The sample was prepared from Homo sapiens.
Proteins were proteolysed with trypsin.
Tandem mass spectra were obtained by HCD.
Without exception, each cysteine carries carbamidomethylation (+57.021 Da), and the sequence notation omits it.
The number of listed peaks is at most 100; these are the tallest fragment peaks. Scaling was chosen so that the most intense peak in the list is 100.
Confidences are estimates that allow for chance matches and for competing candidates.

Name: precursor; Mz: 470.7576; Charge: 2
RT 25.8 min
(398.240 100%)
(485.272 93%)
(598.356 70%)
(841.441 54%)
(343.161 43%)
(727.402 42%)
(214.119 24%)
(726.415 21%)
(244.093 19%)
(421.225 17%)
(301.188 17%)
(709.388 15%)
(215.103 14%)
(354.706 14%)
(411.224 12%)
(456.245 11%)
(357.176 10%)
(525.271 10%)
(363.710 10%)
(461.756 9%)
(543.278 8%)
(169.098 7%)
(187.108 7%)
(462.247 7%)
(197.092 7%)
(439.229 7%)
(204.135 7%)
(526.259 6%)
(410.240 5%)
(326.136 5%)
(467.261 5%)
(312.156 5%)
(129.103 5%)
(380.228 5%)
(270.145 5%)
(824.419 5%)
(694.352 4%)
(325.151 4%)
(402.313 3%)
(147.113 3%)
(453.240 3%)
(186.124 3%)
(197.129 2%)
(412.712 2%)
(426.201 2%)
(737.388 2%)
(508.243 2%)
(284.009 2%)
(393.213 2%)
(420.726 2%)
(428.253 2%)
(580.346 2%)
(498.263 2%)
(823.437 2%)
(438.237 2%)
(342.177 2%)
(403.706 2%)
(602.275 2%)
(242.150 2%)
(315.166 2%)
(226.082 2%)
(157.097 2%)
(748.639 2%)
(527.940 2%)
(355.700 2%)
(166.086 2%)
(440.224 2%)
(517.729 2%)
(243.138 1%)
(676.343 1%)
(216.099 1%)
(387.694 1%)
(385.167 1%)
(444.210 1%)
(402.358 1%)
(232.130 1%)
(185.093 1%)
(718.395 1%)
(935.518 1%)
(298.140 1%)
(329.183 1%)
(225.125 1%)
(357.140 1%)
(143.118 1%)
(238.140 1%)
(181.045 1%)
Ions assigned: y(1)-H2O (129.103), y(1) (147.113), SP-CO internal (157.097), SP internal (185.093), a(2) (186.124), y(2)-NH3 (187.108), b(2)-NH3 (197.092), y(2) (204.135), b(2) (214.119), NQ[Deamidated]-CO internal (216.099), y(5)++ (243.138), NQ[Deamidated] internal (244.093), y(3) (301.188), a(3) (315.166), b(3)-H2O (325.151), b(3)-NH3 (326.136), b(3) (343.161), NQ[Deamidated]L internal (357.176), y(4)-H2O (380.228), y(4) (398.240), y(8)-NH3++ (412.712), y(8)++ (421.225), a(4) (428.253), b(4)-H2O (438.237), NQ[Deamidated]LS internal (444.210), b(4) (456.245), precursor-H2O++ (461.756), precursor-NH3++ (462.247), y(5)-H2O (467.261), y(5) (485.272), b(5)-H2O (525.271), b(5) (543.278), y(6)-H2O (580.346), y(6) (598.356), y(7)-H2O (709.388), y(7) (727.402), b(7) (737.388), y(8)-H2O (823.437), y(8)-NH3 (824.419), y(8) (841.441)
Ranked matches:
1) VNQ[Deamidated]LSPPGK	0.60
2) VN[Deamidated]QLSPPGK	0.40
These differ only in where the modification sits.
Measured neutral mass: 939.501 Da